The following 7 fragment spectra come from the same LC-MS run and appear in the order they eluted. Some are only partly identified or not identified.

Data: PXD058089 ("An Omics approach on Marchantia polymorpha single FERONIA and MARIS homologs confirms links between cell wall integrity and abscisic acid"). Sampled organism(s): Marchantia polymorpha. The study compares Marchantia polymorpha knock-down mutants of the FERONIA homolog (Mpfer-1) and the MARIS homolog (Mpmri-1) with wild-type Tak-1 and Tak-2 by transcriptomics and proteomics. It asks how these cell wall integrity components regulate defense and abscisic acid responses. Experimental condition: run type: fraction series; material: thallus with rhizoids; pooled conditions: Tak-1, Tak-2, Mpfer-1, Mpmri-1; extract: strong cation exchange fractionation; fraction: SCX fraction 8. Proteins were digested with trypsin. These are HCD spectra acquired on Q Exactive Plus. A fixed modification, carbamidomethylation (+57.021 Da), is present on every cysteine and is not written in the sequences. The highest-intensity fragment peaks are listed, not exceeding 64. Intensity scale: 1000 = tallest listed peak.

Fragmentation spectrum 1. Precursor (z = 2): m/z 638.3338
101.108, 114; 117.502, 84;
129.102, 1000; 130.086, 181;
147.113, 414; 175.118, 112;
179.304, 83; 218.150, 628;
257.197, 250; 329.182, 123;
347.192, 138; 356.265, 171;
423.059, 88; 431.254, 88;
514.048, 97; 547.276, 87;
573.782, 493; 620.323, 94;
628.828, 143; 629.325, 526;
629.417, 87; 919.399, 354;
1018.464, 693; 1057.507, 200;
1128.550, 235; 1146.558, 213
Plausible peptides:
1) KKVNEEAEEAK isolated at M+1 [99%]
Source protein: Uncharacterized protein (AXG93_1027s1030, A0A176W3B3)
Protein positions: 118-128
Species: Marchantia polymorpha
Identified fragments: 129.102 [y1-H2O+], 1018.464 [y9+], 218.150 [y2+], 629.325 [precursor-NH3++], 573.782 [y10++], 147.113 [y1+], 919.399 [y8+], 257.197 [b2+], 1128.550 [b10+], 1146.558 [y10+], 1057.507 [b9+], 130.086 [y1-NH3+], 356.265 [b3+], 628.828 [precursor-H2O++], 347.192 [y3+], 329.182 [y3-H2O+], 101.108 [a1+], 547.276 [y5+]

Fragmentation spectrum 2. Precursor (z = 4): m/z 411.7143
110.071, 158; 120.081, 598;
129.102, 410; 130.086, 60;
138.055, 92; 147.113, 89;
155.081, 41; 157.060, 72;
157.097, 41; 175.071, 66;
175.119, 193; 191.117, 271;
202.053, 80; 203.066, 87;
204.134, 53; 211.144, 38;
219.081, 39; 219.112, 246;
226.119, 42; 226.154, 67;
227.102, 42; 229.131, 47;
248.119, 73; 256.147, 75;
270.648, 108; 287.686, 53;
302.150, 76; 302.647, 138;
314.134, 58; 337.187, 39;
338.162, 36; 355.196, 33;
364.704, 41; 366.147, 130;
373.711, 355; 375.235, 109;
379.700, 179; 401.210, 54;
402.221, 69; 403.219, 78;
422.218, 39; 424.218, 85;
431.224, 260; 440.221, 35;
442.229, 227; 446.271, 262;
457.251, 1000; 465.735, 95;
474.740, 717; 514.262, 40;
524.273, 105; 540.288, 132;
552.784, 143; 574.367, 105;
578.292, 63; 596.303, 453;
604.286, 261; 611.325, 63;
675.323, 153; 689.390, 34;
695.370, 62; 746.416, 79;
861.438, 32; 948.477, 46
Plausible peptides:
1) KPESPGVSDGDKATVR isolated at M+1 [99%]
Identified fragments: 474.740 [y9++], 596.303 [b6+], 129.102 [internal GV-CO], 373.711 [y7++], 446.271 [y4+], 431.224 [y8++], 442.229 [b4+], 175.119 [y1+], 552.784 [y11++], 375.235 [y3+], 524.273 [y10++], 574.367 [y5+], 465.735 [y9-H2O++], 203.066 [internal SD], 424.218 [b4-H2O+], 746.416 [y7+], 226.154 [b2+], 175.071 [internal SD-CO], 578.292 [b6-H2O+], 695.370 [b7+], 314.134 [internal PES], 401.210 [y12+++], 287.686 [y5++], 948.477 [y9+], 227.102 [internal PE], 155.081 [internal PG], 157.097 [internal GV], 364.704 [y7-H2O++], 422.218 [y8-H2O++], 337.187 [b3-H2O+], 689.390 [y6+], 355.196 [b3+], 861.438 [y8+]

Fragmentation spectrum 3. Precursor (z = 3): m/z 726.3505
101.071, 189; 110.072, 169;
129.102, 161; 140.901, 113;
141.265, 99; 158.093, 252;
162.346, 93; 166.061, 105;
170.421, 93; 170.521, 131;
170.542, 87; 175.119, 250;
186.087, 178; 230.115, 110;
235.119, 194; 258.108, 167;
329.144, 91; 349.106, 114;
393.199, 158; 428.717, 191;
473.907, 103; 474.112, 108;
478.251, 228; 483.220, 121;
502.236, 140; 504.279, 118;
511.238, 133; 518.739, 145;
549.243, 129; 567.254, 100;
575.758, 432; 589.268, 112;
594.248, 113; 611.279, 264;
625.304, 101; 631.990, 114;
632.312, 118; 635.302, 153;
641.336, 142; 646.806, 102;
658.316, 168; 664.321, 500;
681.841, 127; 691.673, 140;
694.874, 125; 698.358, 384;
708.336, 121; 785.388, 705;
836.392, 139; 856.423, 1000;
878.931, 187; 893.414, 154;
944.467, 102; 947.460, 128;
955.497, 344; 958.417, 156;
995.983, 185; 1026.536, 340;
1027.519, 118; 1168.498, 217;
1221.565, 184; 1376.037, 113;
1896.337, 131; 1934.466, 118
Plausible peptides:
1) NAPHEGSVTQEAVASGHVTER isolated at M+1 [99%]
Identified fragments: 856.423 [y8+], 785.388 [y7+], 664.321 [y19+++], 575.758 [b11++], 698.358 [y6+], 955.497 [y9+], 1026.536 [y10+], 611.279 [b12++], 158.093 [a2+], 175.119 [y1+], 478.251 [y9++], 235.119 [internal PH], 428.717 [y8++], 101.071 [immonium Q], 878.931 [y17++], 995.983 [y19++], 1221.565 [b12+], 186.087 [b2+], 110.072 [immonium H], 258.108 [internal QE], 393.199 [y7++], 893.414 [b9+], 641.336 [y5+], 502.236 [b10-H2O++], 511.238 [b10++], 549.243 [b5+], 947.460 [y18++], 504.279 [y4+], 230.115 [internal TQ], 567.254 [b11-NH3++], 329.144 [internal QEA]

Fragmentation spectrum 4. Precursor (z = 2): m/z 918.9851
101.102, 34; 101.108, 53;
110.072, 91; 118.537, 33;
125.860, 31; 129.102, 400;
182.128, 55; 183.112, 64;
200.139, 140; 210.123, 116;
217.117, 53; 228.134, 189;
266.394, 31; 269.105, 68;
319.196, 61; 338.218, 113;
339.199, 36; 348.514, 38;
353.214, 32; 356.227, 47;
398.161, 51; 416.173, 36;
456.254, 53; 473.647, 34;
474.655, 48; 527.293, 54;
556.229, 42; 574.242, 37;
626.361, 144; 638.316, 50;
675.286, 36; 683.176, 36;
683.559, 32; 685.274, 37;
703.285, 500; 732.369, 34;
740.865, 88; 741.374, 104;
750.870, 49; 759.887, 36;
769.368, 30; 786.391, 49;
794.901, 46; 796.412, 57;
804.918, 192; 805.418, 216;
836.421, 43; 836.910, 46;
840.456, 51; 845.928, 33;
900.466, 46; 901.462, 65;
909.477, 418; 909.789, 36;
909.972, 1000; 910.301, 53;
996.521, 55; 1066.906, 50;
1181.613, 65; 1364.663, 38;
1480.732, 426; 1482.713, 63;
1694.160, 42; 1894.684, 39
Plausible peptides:
1) QVKPSDNAGVVDVAHATK isolated at M+1 [99%]
Source protein: Uncharacterized protein (AXG93_399s1250, A0A176WL04)
Protein positions: 1311-1328
Species: Marchantia polymorpha
Identified fragments: 909.972 [precursor-NH3++], 1480.732 [y15+], 909.477 [precursor-H2O++], 129.102 [y1-H2O+], 805.418 [y16++ iso1], 804.918 [y16++], 228.134 [b2+], 626.361 [y6+], 200.139 [a2+], 210.123 [b2-H2O+], 338.218 [b3-H2O+], 110.072 [immonium H], 740.865 [y15++], 1181.613 [y12+], 319.196 [y3+], 796.412 [y16-NH3++], 996.521 [b10+], 527.293 [y5+], 456.254 [y4+], 101.108 [immonium K], 840.456 [y8+], 638.316 [b6-NH3+], 786.391 [b16-NH3++], 750.870 [b15-NH3++], 356.227 [b3+], 794.901 [b16++], 836.910 [b17-NH3++], 836.421 [b17-H2O++], 339.199 [b3-NH3+], 732.369 [y15-NH3++], 845.928 [y17-NH3++]

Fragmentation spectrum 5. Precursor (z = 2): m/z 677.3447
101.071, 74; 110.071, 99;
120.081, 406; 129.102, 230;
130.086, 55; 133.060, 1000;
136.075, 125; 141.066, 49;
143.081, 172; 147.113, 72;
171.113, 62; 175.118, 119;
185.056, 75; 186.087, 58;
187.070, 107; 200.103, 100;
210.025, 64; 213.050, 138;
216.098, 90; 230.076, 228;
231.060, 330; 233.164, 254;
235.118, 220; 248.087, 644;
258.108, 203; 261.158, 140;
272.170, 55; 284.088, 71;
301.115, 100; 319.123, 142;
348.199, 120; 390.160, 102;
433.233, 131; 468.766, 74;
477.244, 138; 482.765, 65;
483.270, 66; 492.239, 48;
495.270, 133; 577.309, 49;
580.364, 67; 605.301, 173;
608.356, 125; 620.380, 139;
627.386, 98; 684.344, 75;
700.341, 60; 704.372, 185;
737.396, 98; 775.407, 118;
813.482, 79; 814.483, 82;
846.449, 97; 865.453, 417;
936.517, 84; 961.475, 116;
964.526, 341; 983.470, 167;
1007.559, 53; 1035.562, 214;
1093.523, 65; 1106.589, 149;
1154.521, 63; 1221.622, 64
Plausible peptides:
1) FLPHIEQVAADN [99%]
Source protein: Cyanate hydratase (CYN, A0A176VHU2)
Protein positions: 145-156
Species: Marchantia polymorpha
Identified fragments: 133.060 [y1+], 248.087 [y2+], 865.453 [b7+], 120.081 [immonium F], 964.526 [b8+], 231.060 [y2-NH3+], 233.164 [a2+], 230.076 [y2-H2O+], 235.118 [internal PH], 1035.562 [b9+], 258.108 [internal EQ], 704.372 [internal PHIEQV], 605.301 [internal PHIEQ], 143.081 [internal AA], 1106.589 [b10+], 319.123 [y3+], 261.158 [b2+], 477.244 [internal PHIE], 495.270 [b4+], 433.233 [b7++], 608.356 [b5+], 187.070 [internal AD], 390.160 [y4+], 301.115 [y3-H2O+], 110.071 [immonium H], 737.396 [b6+], 101.071 [immonium Q], 483.270 [b8++ iso1], 482.765 [b8++], 1093.523 [y10+], 1221.622 [b11+], 171.113 [internal VA], 1007.559 [a9+]

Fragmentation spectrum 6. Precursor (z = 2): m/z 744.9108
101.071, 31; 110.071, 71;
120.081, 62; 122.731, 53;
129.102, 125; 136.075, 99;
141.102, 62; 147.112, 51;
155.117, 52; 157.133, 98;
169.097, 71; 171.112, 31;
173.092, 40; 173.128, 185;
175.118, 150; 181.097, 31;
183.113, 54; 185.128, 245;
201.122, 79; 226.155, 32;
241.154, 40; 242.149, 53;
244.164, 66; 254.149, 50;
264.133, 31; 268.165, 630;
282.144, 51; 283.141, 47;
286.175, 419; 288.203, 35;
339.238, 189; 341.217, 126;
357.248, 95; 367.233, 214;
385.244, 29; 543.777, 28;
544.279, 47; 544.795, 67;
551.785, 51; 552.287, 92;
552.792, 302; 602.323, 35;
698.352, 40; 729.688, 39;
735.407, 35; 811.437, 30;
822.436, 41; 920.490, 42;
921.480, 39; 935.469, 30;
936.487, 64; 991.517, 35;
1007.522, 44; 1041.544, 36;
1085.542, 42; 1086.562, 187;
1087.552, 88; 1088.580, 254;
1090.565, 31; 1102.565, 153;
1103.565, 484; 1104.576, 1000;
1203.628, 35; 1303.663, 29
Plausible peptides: unassigned

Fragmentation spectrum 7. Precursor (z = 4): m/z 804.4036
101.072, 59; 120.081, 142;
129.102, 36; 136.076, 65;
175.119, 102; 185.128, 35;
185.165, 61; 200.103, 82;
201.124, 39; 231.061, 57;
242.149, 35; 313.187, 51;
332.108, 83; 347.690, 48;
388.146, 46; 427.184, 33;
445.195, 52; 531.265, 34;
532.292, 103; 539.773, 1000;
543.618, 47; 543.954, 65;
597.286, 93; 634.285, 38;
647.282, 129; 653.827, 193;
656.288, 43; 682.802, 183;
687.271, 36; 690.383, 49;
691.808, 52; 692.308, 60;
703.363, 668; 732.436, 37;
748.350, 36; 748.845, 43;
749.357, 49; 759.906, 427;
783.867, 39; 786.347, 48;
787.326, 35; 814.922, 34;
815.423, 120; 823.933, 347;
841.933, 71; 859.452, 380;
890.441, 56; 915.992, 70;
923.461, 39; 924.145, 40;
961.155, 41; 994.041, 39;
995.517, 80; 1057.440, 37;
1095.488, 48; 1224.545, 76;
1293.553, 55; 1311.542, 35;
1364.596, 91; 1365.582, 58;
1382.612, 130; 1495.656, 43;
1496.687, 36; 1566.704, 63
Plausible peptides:
1) DDTLVDAHDLESALAQIVIDPTADRHPER isolated at M+2 [99%]
Identified fragments: 539.773 [y9++], 703.363 [y12++], 759.906 [y13++], 859.452 [y15++], 823.933 [y14++], 653.827 [y11++], 682.802 [b13-H2O++], 1382.612 [b13+], 647.282 [b12-H2O++], 815.423 [y14-NH3++], 175.119 [y1+], 597.286 [y10++], 1364.596 [b13-H2O+], 332.108 [b3+], 200.103 [internal AQ], 1224.545 [b11+], 915.992 [y16++], 692.308 [b13++ iso1], 101.072 [immonium Q], 231.061 [b2+], 890.441 [y24+++], 1293.553 [b12-H2O+], 445.195 [b4+], 691.808 [b13++], 313.187 [internal LAQ], 347.690 [y5++], 1095.488 [b10+], 748.845 [b14++ iso1], 656.288 [b12++], 961.155 [y26+++], 923.461 [y25+++], 783.867 [b15++], 748.350 [b14++], 242.149 [internal QI], 185.128 [internal AL], 814.922 [y14-H2O++], 427.184 [b4-H2O+]